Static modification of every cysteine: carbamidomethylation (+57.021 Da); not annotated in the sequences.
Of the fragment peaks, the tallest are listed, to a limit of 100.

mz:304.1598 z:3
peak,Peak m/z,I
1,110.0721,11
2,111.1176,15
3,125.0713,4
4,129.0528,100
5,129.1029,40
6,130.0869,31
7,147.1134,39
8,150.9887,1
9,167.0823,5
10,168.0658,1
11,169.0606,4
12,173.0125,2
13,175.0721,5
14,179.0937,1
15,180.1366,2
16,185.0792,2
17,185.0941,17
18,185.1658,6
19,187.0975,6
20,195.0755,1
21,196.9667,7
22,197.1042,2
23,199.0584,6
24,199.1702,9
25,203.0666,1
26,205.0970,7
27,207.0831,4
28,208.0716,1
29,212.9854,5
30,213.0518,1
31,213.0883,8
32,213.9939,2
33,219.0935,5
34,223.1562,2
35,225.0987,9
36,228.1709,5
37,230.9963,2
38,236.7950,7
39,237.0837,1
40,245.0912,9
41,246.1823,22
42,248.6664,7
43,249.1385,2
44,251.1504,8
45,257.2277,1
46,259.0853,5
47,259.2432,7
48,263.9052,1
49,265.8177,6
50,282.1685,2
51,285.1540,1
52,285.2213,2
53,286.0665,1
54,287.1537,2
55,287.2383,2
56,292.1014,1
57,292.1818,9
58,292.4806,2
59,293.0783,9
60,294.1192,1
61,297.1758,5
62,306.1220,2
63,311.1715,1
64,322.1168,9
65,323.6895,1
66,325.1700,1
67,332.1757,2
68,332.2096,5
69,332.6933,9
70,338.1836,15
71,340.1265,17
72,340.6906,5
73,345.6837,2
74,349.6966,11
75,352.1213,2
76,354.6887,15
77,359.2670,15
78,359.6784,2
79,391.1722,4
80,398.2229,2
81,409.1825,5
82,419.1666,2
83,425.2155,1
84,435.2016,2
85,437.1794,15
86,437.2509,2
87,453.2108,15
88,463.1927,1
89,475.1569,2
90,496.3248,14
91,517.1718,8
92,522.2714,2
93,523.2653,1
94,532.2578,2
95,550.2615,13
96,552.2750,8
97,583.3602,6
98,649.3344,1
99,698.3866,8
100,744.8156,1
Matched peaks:
110.07 → immonium H
129.10 → y1-H2O
130.09 → y1-NH3
147.11 → y1
180.14 → y3^2+
185.09 → a2
195.08 → b2-H2O
213.09 → b2
228.17 → y2-H2O
246.18 → y2
248.67 → y4^2+
265.82 → y7^3+
292.18 → y5^2+
322.12 → internal DSH-H2O
338.18 → internal SHI
340.13 → internal DSH
340.69 → y6-H2O^2+
349.70 → y6^2+
359.27 → y3
398.22 → y7^2+
437.18 → internal PDSH
437.25 → internal SHIV
453.21 → internal DSHI
496.32 → y4
550.26 → internal PDSHI
583.36 → y5
649.33 → internal PDSHIV
698.39 → y6
Possible peptides:
1) DPDSHIVK: very high
Mods: none
Theoretical neutral mass: 909.4556 Da
Precursor mass error: +2.2 ppm
Matched intensity: 48%
Protein: KIF-binding protein (KIFBP, Q96EK5)
Location: 497-504
Protein's organism: Homo sapiens
Order taken from the database: none

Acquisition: The sample comes from Homo sapiens. The digesting enzyme was trypsin. Fragmentation was done with HCD.